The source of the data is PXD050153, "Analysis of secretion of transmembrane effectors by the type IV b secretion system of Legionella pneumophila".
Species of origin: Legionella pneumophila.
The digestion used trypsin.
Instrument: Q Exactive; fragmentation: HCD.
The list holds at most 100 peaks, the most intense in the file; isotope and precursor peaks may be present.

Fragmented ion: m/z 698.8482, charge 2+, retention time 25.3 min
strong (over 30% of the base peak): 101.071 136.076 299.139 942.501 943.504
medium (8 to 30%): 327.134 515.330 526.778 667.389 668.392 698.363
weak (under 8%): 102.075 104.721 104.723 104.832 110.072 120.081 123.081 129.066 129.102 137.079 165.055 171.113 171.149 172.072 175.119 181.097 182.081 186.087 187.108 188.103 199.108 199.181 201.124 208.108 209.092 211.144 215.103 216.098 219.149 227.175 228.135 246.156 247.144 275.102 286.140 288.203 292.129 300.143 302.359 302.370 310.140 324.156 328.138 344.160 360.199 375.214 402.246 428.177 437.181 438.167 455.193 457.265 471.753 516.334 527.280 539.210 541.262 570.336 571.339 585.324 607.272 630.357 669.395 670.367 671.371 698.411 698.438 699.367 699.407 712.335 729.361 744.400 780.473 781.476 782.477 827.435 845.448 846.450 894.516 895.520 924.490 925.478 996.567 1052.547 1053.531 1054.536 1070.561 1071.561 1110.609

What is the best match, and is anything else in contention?
#1 YYQPTNDINLR (firm)

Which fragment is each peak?
101.071 = immonium Q; 102.075 = immonium Q M+1; 136.076 = immonium Y; 137.079 = immonium Y M+1; 171.113 = internal-PT-CO; 175.119 = y1; 181.097 = internal-PT-H2O; 188.103 = internal-TN-CO; 199.108 = internal-PT; 216.098 = internal-TN; 228.135 = internal-IN; 288.203 = y2; 292.129 = internal-YQ; 299.139 = a2; 300.143 = a2 M+1; 327.134 = b2; 328.138 = b2 M+1; 402.246 = y3; 428.177 = internal-PTND; 437.181 = b3-H2O; 438.167 = b3-NH3; 455.193 = b3; 471.753 = y8++; 515.330 = y4; 516.334 = y4 M+1; 526.778 = y9-H2O++; 527.280 = y9-H2O++ M+1; 541.262 = internal-PTNDI; 630.357 = y5; 744.400 = y6; 827.435 = y7-H2O; 845.448 = y7; 846.450 = y7 M+1; 924.490 = y8-H2O; 925.478 = y8-NH3; 942.501 = y8; 943.504 = y8 M+1; 1052.547 = y9-H2O; 1053.531 = y9-NH3; 1054.536 = y9-NH3 M+1; 1070.561 = y9; 1071.561 = y9 M+1

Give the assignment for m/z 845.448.
mz=845.448; ion=y7; description=the last 7 residues (TNDINLR), charge 1+

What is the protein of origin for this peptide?
Transglycosylase SLT domain-containing protein (JBJ86_09060, A0AAN5T0W6), residues 94 to 104; the same sequence is also encoded elsewhere (other genes: 5).